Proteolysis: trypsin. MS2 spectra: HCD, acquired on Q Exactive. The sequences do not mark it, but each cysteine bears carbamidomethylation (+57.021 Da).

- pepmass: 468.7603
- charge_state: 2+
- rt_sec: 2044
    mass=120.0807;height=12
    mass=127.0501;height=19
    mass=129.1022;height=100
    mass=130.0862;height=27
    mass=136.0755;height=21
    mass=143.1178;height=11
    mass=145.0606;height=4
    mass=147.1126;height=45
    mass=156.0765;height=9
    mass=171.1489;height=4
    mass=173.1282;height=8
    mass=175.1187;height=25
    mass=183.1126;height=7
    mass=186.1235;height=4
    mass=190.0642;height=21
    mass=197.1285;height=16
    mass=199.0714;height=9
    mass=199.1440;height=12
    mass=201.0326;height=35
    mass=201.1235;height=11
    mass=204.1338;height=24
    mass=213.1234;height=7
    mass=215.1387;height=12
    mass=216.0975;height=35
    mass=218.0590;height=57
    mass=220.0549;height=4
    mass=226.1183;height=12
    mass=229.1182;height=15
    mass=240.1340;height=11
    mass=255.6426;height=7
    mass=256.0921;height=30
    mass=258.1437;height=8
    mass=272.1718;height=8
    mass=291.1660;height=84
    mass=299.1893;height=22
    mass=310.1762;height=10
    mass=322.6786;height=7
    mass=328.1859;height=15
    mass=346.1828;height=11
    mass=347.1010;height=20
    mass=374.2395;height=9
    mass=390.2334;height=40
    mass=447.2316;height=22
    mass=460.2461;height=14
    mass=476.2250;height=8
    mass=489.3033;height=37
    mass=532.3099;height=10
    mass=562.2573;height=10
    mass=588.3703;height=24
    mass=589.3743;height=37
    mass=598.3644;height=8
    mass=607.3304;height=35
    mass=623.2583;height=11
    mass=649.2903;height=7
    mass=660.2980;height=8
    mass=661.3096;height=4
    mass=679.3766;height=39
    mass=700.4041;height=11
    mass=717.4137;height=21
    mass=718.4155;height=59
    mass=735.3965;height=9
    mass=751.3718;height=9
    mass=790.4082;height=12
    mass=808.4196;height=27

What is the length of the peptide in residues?
Its length is 8 residues.

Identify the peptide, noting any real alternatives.
KEFGTNIK [high]

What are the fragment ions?
129.1022 -> y1-H2O; 147.1126 -> y1; 679.3766 -> y6; 808.4196 -> y7; 130.0862 -> y1-NH3; 460.2461 -> precursor-NH3++; 120.0807 -> F immonium; 790.4082 -> b7; 240.1340 -> b2-H2O; 532.3099 -> y5; 374.2395 -> y3; 660.2980 -> b6-NH3; 258.1437 -> b2

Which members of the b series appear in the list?
b2 and b7.

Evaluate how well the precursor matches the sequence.
m/z (calc) = 468.7611; error = -1.7 ppm.